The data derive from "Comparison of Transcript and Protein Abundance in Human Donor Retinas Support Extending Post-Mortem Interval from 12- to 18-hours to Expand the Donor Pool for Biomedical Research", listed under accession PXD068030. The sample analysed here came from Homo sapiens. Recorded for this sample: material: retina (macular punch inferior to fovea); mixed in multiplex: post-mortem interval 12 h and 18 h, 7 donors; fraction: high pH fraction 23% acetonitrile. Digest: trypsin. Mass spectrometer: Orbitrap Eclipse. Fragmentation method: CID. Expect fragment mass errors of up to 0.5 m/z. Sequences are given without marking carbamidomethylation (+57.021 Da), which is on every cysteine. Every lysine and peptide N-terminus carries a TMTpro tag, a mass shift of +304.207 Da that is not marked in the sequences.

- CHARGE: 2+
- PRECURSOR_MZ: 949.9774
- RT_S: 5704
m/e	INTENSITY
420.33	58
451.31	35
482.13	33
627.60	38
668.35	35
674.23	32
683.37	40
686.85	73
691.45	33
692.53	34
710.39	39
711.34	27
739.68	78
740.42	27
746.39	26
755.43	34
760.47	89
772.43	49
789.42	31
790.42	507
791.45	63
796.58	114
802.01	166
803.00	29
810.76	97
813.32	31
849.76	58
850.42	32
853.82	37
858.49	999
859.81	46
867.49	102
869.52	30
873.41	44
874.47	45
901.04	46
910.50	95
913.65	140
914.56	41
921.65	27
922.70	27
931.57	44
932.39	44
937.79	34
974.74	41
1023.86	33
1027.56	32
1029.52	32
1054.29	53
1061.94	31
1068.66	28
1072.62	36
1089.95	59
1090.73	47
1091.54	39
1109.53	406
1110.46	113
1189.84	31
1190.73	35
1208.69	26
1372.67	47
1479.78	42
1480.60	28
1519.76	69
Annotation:
ion	m/z
y10	1109.53
y11	1208.69
y14	1479.78
b1	420.33
b4	691.45
b5	790.42
b8	1072.62
b11	1372.67
b12	1519.76
b5-H2O	772.43
b6-H2O	869.52
b5 M+1	791.45
y10 M+1	1110.46
y14 M+1	1480.60
Proposed sequence: DPSSVPNADNAFTLF, 0.90
Elemental formula: C79[13C]7H128N18[15N]2O28
Error: +1.1 ppm
Explained intensity: 31%
Protein match: Conserved oligomeric Golgi complex subunit 3 (COG3, Q96JB2)
Protein positions: 282-296
Measured neutral mass: 1897.940 Da
Residues the ladder does not order: P2-S4, P6-A8, D9-A11, T13-F15